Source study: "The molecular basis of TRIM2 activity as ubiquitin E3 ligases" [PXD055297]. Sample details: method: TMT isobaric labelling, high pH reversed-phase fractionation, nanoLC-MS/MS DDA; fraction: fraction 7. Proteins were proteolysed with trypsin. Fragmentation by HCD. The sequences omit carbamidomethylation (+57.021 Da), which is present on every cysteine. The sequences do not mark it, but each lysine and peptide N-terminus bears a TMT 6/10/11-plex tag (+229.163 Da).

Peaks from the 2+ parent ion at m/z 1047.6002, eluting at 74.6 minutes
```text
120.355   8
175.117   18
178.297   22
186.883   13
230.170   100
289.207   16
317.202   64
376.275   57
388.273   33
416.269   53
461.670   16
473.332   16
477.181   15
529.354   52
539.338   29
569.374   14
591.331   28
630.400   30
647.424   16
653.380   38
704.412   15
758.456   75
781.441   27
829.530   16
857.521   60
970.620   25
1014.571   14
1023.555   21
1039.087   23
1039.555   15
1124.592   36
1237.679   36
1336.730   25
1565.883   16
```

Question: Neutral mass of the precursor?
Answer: 2093.186 Da. Working: subtract the proton mass 1.00728 from the m/z, then multiply by 2.

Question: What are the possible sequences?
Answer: SVLTQVLTNQQNYK
Reliability: high, 99%
Competing matches: none

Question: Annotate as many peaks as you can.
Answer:
* 230.170 = cleaved tag
* 758.456 = b5
* 317.202 = b1
* 857.521 = b6
* 376.275 = y1
* 416.269 = b2
* 529.354 = b3
* 653.380 = y3
* 1237.679 = y8
* 1124.592 = y7
* 388.273 = a2
* 630.400 = b4
* 539.338 = y2
* 781.441 = y4
* 970.620 = b7
* 1336.730 = y9
* 1039.087 = p-NH3++
* 1023.555 = y6
* 289.207 = a1
* 829.530 = a6

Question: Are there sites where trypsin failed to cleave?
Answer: Zero.

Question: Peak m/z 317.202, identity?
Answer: m/z 317.202 corresponds to b1, i.e. the first residue (S), charge 1+.

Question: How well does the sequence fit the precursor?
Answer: Error in ppm: -1.3 (calculated m/z 1047.6016).